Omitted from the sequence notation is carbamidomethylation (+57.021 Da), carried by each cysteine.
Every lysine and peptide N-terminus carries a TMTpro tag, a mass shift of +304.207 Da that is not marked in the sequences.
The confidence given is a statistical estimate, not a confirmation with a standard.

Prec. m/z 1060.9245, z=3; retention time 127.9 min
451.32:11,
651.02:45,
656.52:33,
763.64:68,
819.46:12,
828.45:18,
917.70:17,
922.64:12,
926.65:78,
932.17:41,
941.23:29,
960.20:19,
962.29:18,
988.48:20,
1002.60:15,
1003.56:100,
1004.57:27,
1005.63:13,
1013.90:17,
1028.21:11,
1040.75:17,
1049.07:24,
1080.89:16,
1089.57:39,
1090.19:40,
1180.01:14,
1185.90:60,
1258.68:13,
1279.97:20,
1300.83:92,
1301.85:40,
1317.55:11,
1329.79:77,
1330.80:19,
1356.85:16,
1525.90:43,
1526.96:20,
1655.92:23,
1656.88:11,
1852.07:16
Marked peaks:
- y1+, 451.32
- y6+, 922.64
- y10+, 1300.83
- y10++, 651.02
- y13+, 1525.90
- y13++, 763.64
- y17+, 1852.07
- y17++, 926.65
- y18++, 962.29
- y21++, 1089.57
- b9+, 1003.56
- b12+, 1258.68
- b13+, 1329.79
- b17+, 1655.92
- b17++, 828.45
- b20++, 941.23
- y9-H2O+, 1185.90
- y17-H2O++, 917.70
- y21-H2O++, 1080.89
- b17-H2O++, 819.46
- b20-H2O++, 932.17
- b29-H2O++, 1356.85
- b9+ iso1, 1004.57
- y10+ iso1, 1301.85
- b13+ iso1, 1330.80
- y13+ iso1, 1526.96
- b17+ iso1, 1656.88
Interpretation: GAAAAATGQPGTAPAGTPGAPPLAGMAIVK, 90%
Precursor mass error: -3.3 ppm; Bonds covered: 7 of 29; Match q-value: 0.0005; Protein: Transcription intermediary factor 1-beta (TRIM28, Q13263); Location: 525-554; Protein's organism: Homo sapiens; Precursor neutral mass: 3179.752 Da; Stretches of unproven order: G1-Q9, P10-T12, P14-T17, P18-A20, P21-A24, G25-V29

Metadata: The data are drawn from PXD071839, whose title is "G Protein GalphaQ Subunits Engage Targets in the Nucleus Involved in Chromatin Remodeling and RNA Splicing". Species: Homo sapiens. Sample details: strain: HEK293A; material: cells; extract: streptavidin pulldown of biotinylated proteins; multiplexed conditions: Galphaq(Q209L)-TurboID, Galphaq(wild type)-TurboID, TurboID-CaaX control. The proteins had been digested by trypsin. Data were collected with CID fragmentation on Orbitrap Fusion. Expect fragment mass errors of up to 0.5 m/z.